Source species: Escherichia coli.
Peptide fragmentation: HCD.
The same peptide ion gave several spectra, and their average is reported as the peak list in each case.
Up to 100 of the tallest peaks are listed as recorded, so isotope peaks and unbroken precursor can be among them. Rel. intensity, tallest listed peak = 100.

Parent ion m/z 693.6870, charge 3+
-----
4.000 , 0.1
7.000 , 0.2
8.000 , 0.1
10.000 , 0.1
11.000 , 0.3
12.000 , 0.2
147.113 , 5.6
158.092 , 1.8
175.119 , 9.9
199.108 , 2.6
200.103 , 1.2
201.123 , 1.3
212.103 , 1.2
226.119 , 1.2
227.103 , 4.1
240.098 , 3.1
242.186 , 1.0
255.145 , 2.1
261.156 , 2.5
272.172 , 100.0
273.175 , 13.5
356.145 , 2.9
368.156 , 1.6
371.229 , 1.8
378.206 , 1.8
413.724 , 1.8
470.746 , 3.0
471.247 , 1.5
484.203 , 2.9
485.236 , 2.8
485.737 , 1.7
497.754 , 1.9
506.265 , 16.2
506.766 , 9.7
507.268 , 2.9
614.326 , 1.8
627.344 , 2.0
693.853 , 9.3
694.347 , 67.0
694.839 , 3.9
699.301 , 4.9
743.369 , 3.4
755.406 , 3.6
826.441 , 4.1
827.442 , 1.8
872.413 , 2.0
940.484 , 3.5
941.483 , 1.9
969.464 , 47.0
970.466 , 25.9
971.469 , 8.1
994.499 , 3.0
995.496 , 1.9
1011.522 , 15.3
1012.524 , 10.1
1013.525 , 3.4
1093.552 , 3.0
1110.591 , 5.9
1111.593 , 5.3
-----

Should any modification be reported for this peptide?
The answer is no.

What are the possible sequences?
KLEQQQANAVPEEQVDPR
Reliability: confident

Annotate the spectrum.
y1: 175.119
y2: 272.172
y5: 614.326
y6: 743.369
y7: 872.413
y8: 969.464
y8++: 485.236
b2: 242.186
b3: 371.229
b5: 627.344
b6: 755.406
b6++: 378.206
b7: 826.441
b7++: 413.724
b8: 940.484
b8++: 470.746
b9: 1011.522
b9++: 506.265
b10: 1110.591
y1-NH3: 158.092
y2-NH3: 255.145
b9-NH3: 994.499
b9-NH3++: 497.754
int PE-CO: 199.108
int QA: 200.103
int PE: 227.103
int PEE: 356.145
int PEEQ: 484.203
y2 13C: 273.175
b8++ 13C: 471.247
y8++ 13C: 485.737
b9++ 13C: 506.766
b9++ 13C2: 507.268
b7 13C: 827.442
b8 13C: 941.483
y8 13C: 970.466
y8 13C2: 971.469
b9-NH3 13C: 995.496
b9 13C: 1012.524
b9 13C2: 1013.525
b10 13C: 1111.593

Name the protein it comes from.
Ion-translocating oxidoreductase complex subunit C (rsxC, P77611), residues 698 to 715.

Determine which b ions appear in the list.
b2, b3, b5, b6, b7, b8, b9 and b10.

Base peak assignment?
m/z 272.172 represents y2, namely the last 2 residues (PR), charge 1+.